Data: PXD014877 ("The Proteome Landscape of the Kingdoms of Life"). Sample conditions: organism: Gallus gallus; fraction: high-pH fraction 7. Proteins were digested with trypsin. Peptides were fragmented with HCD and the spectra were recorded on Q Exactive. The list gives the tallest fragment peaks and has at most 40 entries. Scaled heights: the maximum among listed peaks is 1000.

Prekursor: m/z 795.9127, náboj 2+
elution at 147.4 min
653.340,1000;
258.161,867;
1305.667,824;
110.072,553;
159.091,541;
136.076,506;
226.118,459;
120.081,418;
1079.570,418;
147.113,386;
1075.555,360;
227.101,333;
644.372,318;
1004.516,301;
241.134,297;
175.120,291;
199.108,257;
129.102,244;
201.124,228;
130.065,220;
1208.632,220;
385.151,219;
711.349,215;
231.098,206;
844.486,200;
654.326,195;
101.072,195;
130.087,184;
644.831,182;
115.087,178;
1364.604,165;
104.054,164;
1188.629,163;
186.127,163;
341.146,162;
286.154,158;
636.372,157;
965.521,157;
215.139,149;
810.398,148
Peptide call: WVPENSEIVW(kyn)SIK 85%
Formula: C74H111N17O22 | Explained intensity: 51% | Backbone bonds with an ion: 6 of 12 | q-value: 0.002 | Observed mass: 1589.811 Da
Identified fragments: y1-H2O 129.102, y1-NH3 130.087, y1 147.113, imm. W 159.091, internal-PE-CO 199.108, internal-SI 201.124, internal-PE 227.101, a2 258.161, b2 286.154, internal-PEN 341.146, y5 636.372, y11-NH3²⁺ 644.831, y11²⁺ 653.340, y8 965.521, y9 1079.570, y10 1208.632, y11 1305.667